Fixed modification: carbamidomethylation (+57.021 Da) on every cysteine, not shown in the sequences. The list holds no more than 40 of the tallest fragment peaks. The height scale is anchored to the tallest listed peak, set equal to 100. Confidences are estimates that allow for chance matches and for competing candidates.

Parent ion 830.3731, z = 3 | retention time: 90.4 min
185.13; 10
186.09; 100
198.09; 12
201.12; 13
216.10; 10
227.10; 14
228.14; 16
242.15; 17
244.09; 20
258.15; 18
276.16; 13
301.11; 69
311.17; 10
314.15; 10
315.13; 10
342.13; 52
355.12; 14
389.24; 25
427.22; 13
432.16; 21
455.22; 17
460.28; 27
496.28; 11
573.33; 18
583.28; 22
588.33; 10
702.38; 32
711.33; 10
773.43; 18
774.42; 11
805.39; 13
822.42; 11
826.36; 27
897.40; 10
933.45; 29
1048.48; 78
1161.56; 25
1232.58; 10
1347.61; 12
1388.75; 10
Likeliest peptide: NADMPEDLQQDAIDCANQALEK [high, 99%]
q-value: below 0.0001
Measured neutral mass: 2488.097 Da
Stretches of unproven order: N1-A2, P5-Q10, C15-A16, E21-K22
Annotation: {"186.09": "b2", "1048.48": "y9", "301.11": "b3", "342.13": "internal PED", "702.38": "y6", "933.45": "y8", "460.28": "y4", "1161.56": "y10", "389.24": "y3", "583.28": "internal PEDLQ", "432.16": "b4", "244.09": "internal QD", "258.15": "y2-H2O", "242.15": "internal LQ", "455.22": "internal PEDL", "227.10": "internal PE", "276.16": "y2", "1347.61": "y12", "315.13": "internal QDA", "711.33": "internal PEDLQQ", "1232.58": "y11", "314.15": "internal ANQ", "588.33": "y5", "185.13": "internal AI", "216.10": "internal QD-CO"}

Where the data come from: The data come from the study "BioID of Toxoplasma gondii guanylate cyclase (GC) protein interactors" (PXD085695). This sample is of Toxoplasma gondii RH origin. The sample: strain: RH; material: tachyzoites (purified from human foreskin fibroblasts); treatment: biotin 160 µM; time: 18 h; medium: D10 medium on human foreskin fibroblasts; extract: streptavidin pull-down of biotinylated proteins, on-bead trypsin digest. Enzymatic digestion was performed using trypsin. Which instrument? Q Exactive.